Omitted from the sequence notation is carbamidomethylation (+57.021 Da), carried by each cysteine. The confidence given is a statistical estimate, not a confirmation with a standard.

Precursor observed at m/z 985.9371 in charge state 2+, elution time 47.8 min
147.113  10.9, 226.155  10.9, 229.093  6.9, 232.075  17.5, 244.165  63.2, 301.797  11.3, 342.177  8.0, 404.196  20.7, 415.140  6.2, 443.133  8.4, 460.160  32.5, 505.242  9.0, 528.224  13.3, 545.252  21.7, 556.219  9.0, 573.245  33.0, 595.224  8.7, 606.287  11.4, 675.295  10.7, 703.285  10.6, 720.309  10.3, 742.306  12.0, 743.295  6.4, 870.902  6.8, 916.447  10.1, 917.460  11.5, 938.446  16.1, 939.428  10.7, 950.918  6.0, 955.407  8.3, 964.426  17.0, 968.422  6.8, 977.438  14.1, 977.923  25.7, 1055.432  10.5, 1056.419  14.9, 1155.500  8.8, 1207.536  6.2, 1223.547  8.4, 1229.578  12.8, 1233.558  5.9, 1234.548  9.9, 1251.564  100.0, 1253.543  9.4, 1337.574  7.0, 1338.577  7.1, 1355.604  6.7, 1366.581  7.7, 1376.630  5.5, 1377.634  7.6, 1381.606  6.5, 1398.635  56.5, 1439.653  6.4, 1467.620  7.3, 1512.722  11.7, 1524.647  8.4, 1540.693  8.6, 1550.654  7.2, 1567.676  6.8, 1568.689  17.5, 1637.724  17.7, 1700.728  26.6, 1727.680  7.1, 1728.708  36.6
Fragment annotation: y1 (147.113); y2-H2O (226.155); int NN (229.093); b2 (232.075); y2 (244.165); int NNI (342.177); y3 (404.196); b4-NH3 (443.133); b4 (460.160); y4 (505.242); a5 (545.252); b5-NH3 (556.219); b5 (573.245); y5 (606.287); b6-NH3 (703.285); b6 (720.309); y8 (916.447); precursor-NH3^2 (977.438); b9 (1055.432); y11-H2O (1233.558); y11-NH3 (1234.548); y11 (1251.564); y12-NH3 (1381.606); y12 (1398.635); b14-NH3 (1550.654); b14 (1567.676)
Top candidate: ACNNIFPSEPNVTTCPK plus a sodium ion in place of a proton (+21.982 Da), site not determined
Certainty: 0.90
Source protein: Uncharacterized protein (SMACR_01839, A0A8S9A0M4) | Species: Sordaria macrospora

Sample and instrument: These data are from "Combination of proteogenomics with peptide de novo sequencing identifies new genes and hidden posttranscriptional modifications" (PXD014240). In terms of species, the sample is from Sordaria macrospora. Experimental condition: strain: R19027 (wild type); genotype: wild type; genome: PRJNA391581; material: mycelium; time: 7 days; medium: BMM liquid medium; method: trypsin digestion, pH 8. Enzyme: trypsin.